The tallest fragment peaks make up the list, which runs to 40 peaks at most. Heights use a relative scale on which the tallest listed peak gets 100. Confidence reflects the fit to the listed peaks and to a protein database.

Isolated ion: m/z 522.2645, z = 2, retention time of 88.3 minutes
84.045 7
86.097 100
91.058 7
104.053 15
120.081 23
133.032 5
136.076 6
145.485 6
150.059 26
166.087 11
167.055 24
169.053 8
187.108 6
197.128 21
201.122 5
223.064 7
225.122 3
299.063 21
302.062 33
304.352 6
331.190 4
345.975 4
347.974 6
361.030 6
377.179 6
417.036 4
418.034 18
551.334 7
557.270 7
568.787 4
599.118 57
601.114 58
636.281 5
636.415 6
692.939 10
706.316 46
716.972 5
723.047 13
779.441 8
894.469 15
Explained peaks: y1 +M 150.06, y6 706.32, b2 +(pyro)-QI 225.12, b5 +IGR 551.33, b7 +ID 779.44, b8 +D 894.47, a1 84.05, a2 197.13, immonium L/I 86.10, immonium M 104.05
Likeliest peptide: (pyro)-QIIGRIDDM
Est. probability: 99%
Mods: cyclisation to pyroglutamate on the N-terminus
Formula: C44H74N12O15S
Theoretical neutral mass: 1042.5117 Da
Bonds covered: 5 of 8
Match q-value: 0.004
Species: Homo sapiens
Residues the ladder does not order: Q1-I2, G4-R5, I6-D7

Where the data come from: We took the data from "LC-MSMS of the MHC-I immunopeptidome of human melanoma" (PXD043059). Organism(s): Homo sapiens. Experimental condition: extract: MHC class I immunoprecipitated peptides. Prep note: protease digestion skipped. Measurements were performed with orbitrap as the instrument.